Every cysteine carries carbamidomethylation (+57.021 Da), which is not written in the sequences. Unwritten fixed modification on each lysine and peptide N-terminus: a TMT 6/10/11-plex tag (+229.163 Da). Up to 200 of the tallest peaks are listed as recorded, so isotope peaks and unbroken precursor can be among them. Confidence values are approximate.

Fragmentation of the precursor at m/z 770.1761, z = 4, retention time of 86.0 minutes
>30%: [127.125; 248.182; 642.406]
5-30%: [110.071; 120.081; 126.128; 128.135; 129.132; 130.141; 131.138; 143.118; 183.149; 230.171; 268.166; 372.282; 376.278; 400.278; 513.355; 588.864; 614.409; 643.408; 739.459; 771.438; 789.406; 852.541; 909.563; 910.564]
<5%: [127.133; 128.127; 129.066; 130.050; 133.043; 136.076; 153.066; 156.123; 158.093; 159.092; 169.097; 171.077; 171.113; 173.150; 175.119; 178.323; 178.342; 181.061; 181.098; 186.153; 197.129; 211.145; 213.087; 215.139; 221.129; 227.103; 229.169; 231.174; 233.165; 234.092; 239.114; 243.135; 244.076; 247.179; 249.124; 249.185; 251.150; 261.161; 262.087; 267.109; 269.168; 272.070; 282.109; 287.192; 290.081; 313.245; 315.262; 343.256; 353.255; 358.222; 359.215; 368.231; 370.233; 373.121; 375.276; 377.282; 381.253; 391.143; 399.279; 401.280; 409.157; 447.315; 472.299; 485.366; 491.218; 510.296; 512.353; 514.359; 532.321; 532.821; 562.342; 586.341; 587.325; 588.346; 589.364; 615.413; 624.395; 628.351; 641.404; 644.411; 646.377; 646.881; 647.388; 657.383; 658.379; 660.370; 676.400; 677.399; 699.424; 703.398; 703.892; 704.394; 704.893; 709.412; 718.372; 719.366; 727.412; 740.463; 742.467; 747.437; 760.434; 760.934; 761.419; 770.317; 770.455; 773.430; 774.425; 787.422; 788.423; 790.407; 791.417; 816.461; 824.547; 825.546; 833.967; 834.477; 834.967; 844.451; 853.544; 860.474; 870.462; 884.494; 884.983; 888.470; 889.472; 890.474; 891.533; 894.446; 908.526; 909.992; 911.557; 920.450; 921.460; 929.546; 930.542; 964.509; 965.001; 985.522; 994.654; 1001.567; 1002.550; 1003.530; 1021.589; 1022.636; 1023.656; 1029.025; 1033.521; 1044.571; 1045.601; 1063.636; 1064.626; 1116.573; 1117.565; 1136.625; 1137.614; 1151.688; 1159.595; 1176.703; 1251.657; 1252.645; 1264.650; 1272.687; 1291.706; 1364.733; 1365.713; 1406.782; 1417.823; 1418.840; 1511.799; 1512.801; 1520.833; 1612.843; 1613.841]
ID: IEDMAMLTFLHEPAVLYNLKDR (0.90)
Elemental formula: C134[13C]8H227N31[15N]2O38S2
Calculated mass: 3076.6495 Da
Precursor mass error: +8.4 ppm
Matched intensity: 34%
Cleavages seen: 11 of 21
Observed mass: 3076.675 Da
Order not shown by the fragments: T8-E12, P13-V15, L16-N18, L19-D21
Ion assignments: immonium H = 110.071; immonium F = 120.081; reporter = 126.128; reporter = 127.125; reporter = 127.133; reporter = 128.127; reporter = 128.135; reporter = 129.132; reporter = 130.141; reporter = 131.138; immonium Y = 136.076; y1-NH3+ = 158.093; y1+ = 175.119; tag ion = 230.171; tag ion iso1 = 231.174; a1+ = 315.262; b1+ = 343.256; b2+ = 472.299; y6-H2O++ = 510.296; b3+ = 587.325; y10++ = 709.412; b4+ = 718.372; y4-H2O+ = 742.467; b5+ = 789.406; b5+ iso1 = 790.407; b5+ iso2 = 791.417; y12-NH3++ = 833.967; b6+ = 920.450; b6+ iso1 = 921.460; b15++ = 964.509; b7+ = 1033.521; b8-H2O+ = 1116.573; y17-NH3++ = 1136.625; b18++ = 1159.595; y10+ = 1417.823
Likely co-fragmented peptide: ELWETLHQLEIDKFEFGEK [z=4] - y1+ = 376.278; y3+ = 562.342; b3+ = 658.379; b4+ = 787.422; b5+ = 888.470; y6+ = 985.522

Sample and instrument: organism=Homo sapiens. Recorded for this sample: material: lower extremity artery. The peptides come from proteins digested with trypsin. The spectra come from TripleTOF 5600, and fragmentation was by HCD.